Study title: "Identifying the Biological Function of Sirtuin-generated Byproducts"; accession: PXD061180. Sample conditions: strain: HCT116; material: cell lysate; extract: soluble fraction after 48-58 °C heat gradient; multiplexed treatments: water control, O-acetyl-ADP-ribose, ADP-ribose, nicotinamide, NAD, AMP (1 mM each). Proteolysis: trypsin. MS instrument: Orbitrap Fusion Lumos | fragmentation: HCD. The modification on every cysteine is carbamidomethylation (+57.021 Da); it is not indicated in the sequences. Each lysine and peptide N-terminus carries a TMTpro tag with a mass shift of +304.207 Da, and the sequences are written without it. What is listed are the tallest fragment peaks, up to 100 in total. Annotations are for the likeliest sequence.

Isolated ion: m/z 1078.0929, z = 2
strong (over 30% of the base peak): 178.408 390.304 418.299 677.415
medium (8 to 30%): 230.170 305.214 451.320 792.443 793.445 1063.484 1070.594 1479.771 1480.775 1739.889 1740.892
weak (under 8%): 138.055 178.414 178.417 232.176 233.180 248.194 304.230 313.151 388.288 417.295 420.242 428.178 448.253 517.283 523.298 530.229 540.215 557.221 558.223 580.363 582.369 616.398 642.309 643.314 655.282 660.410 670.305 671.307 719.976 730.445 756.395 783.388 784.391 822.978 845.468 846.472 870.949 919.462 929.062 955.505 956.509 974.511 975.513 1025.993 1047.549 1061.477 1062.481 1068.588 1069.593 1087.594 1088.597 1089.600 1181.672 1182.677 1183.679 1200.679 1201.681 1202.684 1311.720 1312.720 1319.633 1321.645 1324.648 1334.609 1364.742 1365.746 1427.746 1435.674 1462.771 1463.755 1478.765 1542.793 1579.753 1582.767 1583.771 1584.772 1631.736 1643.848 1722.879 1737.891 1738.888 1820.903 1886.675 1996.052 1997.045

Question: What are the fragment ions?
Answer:
  451.320 y1 +K
  580.363 y2 +E
  677.415 y3 +P
  792.443 y4 +D
  955.505 y5 +Y
  1068.588 y6 +L
  1181.672 y7 +L
  1737.891 y12
  418.299 b1 +I
  616.398 b3 +PT
  730.445 b4 +N
  845.468 b5 +D
  974.511 b6 +E
  1087.594 b7 +L
  1200.679 b8 +L
  1478.765 b10 +YD
  956.509 b6-H2O
  1182.677 b8-H2O
  390.304 a1
  313.151 internal PTN
  428.178 internal PTND
  557.221 internal PTNDE
  670.305 internal PTNDEL
  305.214 tag ion
  1183.679 b8-H2O isotope

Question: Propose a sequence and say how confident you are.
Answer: IPTNDELLYDPEK
Certainty: 0.99
Not ruled out: none found

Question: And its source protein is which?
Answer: E2F-associated phosphoprotein (EAPP, Q56P03), residues 131 to 143.

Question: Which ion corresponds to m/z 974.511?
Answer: m/z: 974.511 | Ion: b6 | Description: the first 6 residues (IPTNDE), charge 1+

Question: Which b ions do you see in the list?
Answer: b1, b3, b4, b5, b6, b7, b8 and b10.